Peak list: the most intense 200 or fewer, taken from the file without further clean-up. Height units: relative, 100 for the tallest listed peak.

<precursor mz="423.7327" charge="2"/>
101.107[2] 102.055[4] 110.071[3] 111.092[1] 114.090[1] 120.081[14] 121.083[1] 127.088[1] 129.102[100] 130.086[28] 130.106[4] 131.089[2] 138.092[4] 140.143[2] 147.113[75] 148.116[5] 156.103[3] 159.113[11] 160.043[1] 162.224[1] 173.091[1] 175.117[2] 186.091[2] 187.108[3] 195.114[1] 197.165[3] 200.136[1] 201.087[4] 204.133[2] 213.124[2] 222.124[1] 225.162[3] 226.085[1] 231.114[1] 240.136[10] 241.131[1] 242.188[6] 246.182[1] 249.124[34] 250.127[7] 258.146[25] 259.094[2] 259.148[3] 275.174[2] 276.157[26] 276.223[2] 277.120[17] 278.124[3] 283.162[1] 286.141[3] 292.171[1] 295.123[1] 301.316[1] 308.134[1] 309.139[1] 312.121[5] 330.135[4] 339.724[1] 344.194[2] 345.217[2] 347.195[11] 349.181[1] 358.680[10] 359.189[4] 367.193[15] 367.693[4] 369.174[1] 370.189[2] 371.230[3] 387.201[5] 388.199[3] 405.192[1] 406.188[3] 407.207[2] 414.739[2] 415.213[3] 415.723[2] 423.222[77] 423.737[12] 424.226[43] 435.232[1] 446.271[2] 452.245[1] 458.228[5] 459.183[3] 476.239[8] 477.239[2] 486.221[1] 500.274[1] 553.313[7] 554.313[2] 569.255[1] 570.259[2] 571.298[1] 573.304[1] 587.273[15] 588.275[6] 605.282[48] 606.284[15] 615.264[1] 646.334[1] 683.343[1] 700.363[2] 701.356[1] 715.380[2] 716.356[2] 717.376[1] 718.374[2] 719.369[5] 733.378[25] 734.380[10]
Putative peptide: LKEEAEK, confident, 98%
Calculated monoisotopic mass: 845.4494 Da; Precursor error: +1.7 ppm; Bonds covered: 6 of 6; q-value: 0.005
Peak identities:
101.107 → imm. K
102.055 → imm. E
129.102 → y1-H2O
130.086 → y1-NH3
130.106 → y1-H2O isotope
131.089 → y1-NH3 isotope
147.113 → y1
148.116 → y1 isotope
173.091 → int. EA-CO
201.087 → int. EA
225.162 → b2-NH3
242.188 → b2
258.146 → y2-H2O
259.094 → int. EE
259.148 → y2-H2O isotope
276.157 → y2
347.195 → y3
358.680 → y6-NH3(2+)
367.193 → y6(2+)
367.693 → y6(2+) isotope
371.230 → b3
423.737 → precursor(2+)
458.228 → y4-H2O
476.239 → y4
477.239 → y4 isotope
500.274 → b4
587.273 → y5-H2O
588.275 → y5-H2O isotope
605.282 → y5
606.284 → y5 isotope
700.363 → b6
716.356 → y6-NH3
733.378 → y6
734.380 → y6 isotope

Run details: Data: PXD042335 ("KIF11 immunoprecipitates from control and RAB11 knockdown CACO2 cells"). Sample: Homo sapiens. The study maps proteins associated with the motor protein KIF11 in intestinal epithelial Caco2 cells with or without RAB11 knockdown. KIF11 was immunoprecipitated from control and RAB11 knockdown cells, and no-antibody immunoprecipitations served as background controls. Sample details: strain: Caco2; material: cell lysate immunoprecipitate. Digestion was done with trypsin. The peptide ions were fragmented by HCD; the mass spectrometer was Q Exactive HF.